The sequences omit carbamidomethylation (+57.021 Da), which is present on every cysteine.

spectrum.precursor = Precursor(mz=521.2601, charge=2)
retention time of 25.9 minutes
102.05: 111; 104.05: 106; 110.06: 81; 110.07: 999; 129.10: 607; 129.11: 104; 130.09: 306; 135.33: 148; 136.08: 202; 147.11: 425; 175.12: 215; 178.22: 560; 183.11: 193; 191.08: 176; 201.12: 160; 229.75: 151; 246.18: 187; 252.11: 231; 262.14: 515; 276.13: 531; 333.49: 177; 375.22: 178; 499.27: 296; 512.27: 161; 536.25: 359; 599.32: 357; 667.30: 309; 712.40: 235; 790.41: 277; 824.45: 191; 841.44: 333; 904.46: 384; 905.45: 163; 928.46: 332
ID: HNGNIMLDK (prob. 99%)
PTMs: none; Elemental formula: C43H72N14O14S; Theoretical neutral mass: 1040.5073 Da; Precursor error: -1.6 ppm; Bonds covered: 6 of 8
Peaks accounted for:
  104.05 M immonium
  110.07 H immonium
  129.10 y1-18
  130.09 y1-17
  147.11 y1
  252.11 b2
  262.14 y2
  375.22 y3
  536.25 b5
  667.30 b6
  790.41 y7
  904.46 y8

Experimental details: Species sampled: Homo sapiens. Experimental condition: material: retinal pigment epithelium, organelle-enriched fraction; clinical group: early AMD (Minnesota Grading System stage 2). Digestion: trypsin. Measured on Orbitrap Fusion Lumos.